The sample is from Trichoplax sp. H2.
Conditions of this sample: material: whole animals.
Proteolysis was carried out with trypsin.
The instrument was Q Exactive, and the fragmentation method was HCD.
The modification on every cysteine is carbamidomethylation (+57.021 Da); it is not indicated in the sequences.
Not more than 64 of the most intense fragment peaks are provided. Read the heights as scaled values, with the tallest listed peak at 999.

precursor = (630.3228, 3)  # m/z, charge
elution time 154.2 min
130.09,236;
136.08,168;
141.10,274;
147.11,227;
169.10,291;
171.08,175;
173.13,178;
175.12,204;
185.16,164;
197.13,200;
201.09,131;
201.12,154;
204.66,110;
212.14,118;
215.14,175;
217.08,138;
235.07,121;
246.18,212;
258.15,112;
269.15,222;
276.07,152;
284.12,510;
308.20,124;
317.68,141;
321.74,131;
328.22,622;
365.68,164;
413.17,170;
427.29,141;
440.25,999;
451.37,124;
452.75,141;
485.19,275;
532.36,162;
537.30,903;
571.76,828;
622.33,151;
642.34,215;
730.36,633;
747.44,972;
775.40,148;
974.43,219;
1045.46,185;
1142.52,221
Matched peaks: 130.09 is y1-NH3; 141.10 is PA-CO internal; 147.11 is y1; 169.10 is PA internal; 197.13 is VP internal; 246.18 is y2; 269.15 is b5^2; 284.12 is PAD internal; 308.20 is PPL internal; 317.68 is b6^2; 365.68 is y6^2; 413.17 is PADE internal; 440.25 is b4; 485.19 is EPEE internal; 537.30 is b5; 571.76 is y10^2; 730.36 is y6; 747.44 is b7; 974.43 is y8; 1045.46 is y9; 1142.52 is y10
Possible identities:
  KPDVPPLPADEPEEEVK (high, 99%)
Modifications: none | Molecular formula: C84H133N19O30 | Intensity explained: 67% | Cleavages seen: 9 of 16 | Source protein: Uncharacterized protein (TRIADDRAFT_62006, B3SCK6) | Residues: 1189-1205 | Precursor neutral mass: 1887.947 Da